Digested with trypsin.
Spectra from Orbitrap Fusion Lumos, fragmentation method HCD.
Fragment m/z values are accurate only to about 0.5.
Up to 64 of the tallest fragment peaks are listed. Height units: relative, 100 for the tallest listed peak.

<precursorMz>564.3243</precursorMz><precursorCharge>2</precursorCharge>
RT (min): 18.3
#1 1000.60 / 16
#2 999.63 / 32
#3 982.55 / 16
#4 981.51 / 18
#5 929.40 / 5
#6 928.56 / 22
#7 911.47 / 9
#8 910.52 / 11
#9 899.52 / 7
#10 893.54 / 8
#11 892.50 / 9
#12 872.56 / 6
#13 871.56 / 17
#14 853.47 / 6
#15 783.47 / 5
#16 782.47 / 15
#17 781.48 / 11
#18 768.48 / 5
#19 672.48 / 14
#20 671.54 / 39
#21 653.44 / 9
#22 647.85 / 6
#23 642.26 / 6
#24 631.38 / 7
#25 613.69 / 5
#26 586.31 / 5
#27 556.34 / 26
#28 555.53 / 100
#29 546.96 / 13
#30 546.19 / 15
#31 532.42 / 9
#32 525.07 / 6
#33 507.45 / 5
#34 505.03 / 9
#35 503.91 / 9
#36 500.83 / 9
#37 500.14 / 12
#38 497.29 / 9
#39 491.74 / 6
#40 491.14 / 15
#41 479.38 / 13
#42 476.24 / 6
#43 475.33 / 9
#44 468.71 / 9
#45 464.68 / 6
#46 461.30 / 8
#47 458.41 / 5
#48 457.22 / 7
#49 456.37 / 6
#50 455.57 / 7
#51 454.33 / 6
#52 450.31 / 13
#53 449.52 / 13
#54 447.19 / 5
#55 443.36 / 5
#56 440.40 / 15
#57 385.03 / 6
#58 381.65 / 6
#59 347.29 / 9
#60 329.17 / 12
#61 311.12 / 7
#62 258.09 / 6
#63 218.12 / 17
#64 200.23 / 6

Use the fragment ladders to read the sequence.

Precursor neutral mass is 1126.634 Da (m/z 564.3243, charge state 2+).

The y ladder begins at 19.018 (water plus a proton) and is read from the C-terminus:
y2 218.12: +199.10 = a gap that fits A + K/Q (order open)
y3 347.29: +129.17 = E
y4 475.33: +128.04 = K/Q
y6 671.54: +196.21 = a gap that fits P + V (order open)
y8 928.56: +257.02 = a gap that fits A + W, or E + K/Q, or R + T (order open)
y9 999.63: +71.07 = A
Final y -> MH+: 128.01 = K/Q

b series | from N-terminus | start H+ (1.007):
b 329.17: +328.16 = an unread stretch
b 457.22: +128.05 = K/Q
b 781.48: +324.26 = an unread stretch
b 910.52: +129.04 = E
b 981.51: +70.99 = A
From the final b ion to the full peptide (MH+, water subtracted): 128.12 = K/Q

From b 329.17, y 928.56 and the neutral mass: 129.08 = E

Sequence with mass gaps: (K/Q)AE(K/Q)<196.21>(K/Q)EA(K/Q).

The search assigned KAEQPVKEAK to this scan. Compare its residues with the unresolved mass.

The gap of 196.21 is PV, calculated 196.121.
The peptide's calculated mass is 1126.635 Da.

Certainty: confident
Assigned peaks: 218.12 [y2 +AK], 347.29 [y3 +E], 475.33 [y4 +K], 671.54 [y6 +PV], 928.56 [y8 +EQ], 999.63 [y9 +A], 329.17 [b3 +KAE], 457.22 [b4 +Q], 781.48 [b7 +PVK], 910.52 [b8 +E], 981.51 [b9 +A], 782.47 [y7-NH3], 311.12 [b3-H2O], 892.50 [b8-H2O], 653.44 [b6 or y6-H2O], 555.53 [precursor-H2O++], 672.48 [y6 isotope], 783.47 [y7-NH3 isotope], 929.40 [y8 isotope], 1000.60 [y9 isotope]